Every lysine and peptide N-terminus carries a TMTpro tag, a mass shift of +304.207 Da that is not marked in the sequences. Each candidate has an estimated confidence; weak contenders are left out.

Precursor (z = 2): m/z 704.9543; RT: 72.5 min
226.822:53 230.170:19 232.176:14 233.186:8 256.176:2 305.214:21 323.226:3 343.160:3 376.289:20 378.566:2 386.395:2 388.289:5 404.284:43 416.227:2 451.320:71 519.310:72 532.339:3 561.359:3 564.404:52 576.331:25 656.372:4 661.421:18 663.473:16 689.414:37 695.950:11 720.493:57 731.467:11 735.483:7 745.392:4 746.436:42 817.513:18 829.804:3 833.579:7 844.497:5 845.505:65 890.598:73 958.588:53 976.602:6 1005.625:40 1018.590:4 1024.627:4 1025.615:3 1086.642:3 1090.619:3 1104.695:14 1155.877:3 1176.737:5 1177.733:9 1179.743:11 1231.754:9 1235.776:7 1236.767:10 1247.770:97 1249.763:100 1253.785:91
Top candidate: VDGLGVLK
Match probability: 0.99
Chemical formula: C52[13C]14H115N11[15N]4O17
Mass error: -0.4 ppm
Intensity explained: 58%
Bonds covered: 7 of 7
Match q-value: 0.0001
Observed mass: 1407.894 Da
Residues the ladder does not order: none
Fragment matches: 305.21 (whole tag) | 343.16 (internal DGLG) | 376.29 (a1) | 404.28 (b1) | 451.32 (y1) | 519.31 (b2) | 564.40 (y2) | 576.33 (b3) | 661.42 (a4) | 663.47 (y3) | 689.41 (b4) | 695.95 (parent-H2O 2+) | 720.49 (y4) | 746.44 (b5) | 817.51 (a6) | 833.58 (y5) | 845.51 (b6) | 890.60 (y6) | 958.59 (b7) | 1005.63 (y7)

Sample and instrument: Protein digestion was performed with trypsin. Acquisition instrument: Orbitrap Fusion Lumos.